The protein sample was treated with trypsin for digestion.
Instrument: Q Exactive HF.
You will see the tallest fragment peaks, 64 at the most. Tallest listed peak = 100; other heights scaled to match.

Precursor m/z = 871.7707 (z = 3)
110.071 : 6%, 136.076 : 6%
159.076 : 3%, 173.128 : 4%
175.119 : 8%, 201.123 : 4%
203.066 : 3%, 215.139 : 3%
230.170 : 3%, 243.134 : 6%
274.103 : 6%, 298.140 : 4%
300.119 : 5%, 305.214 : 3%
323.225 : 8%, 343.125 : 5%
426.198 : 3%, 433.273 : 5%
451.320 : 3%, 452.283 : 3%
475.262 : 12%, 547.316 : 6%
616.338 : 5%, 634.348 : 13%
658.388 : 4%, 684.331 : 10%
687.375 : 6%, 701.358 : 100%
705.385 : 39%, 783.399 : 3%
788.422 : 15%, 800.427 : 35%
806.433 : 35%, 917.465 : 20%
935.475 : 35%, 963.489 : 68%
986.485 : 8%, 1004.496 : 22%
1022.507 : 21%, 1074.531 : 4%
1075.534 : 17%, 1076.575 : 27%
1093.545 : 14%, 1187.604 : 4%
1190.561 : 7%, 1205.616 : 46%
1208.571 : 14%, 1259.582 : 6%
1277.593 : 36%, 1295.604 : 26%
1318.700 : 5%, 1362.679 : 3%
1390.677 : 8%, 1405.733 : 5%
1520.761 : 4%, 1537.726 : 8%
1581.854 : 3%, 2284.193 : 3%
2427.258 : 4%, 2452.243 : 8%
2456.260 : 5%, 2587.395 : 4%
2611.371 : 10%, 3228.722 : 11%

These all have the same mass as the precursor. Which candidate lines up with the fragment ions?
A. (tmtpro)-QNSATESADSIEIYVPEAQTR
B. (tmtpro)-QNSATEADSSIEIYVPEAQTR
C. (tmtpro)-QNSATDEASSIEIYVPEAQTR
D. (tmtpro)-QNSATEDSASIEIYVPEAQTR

Which one? A, (tmtpro)-QNSATESADSIEIYVPEAQTR. Compare the matched b and y ions: 21 for A, 18 for B, 17 for C and 18 for D.

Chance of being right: 99%
Explained peaks: 136.076 (imm. Y), 159.076 (internal SA), 173.128 (internal SI-CO), 175.119 (y1), 201.123 (internal SI), 203.066 (internal DS), 215.139 (internal IE-CO), 243.134 (internal IE), 274.103 (internal SAD), 298.140 (internal PEA), 305.214 (intact tag), 426.198 (internal PEAQ), 433.273 (b1), 475.262 (y4), 547.316 (b2), 616.338 (b3-H2O), 634.348 (b3), 684.331 (y6-NH3), 687.375 (b4-H2O), 701.358 (y6), 705.385 (b4), 783.399 (y7-NH3), 788.422 (b5-H2O), 800.427 (y7), 806.433 (b5), 917.465 (b6-H2O), 935.475 (b6), 963.489 (y8), 1004.496 (b7-H2O), 1022.507 (b7), 1075.534 (b8-H2O), 1076.575 (y9), 1093.545 (b8), 1187.604 (y10-H2O), 1190.561 (b9-H2O), 1205.616 (y10), 1208.571 (b9), 1277.593 (b10-H2O), 1295.604 (b10), 1318.700 (y11), 1390.677 (b11-H2O), 1405.733 (y12), 1520.761 (y13), 1537.726 (b12)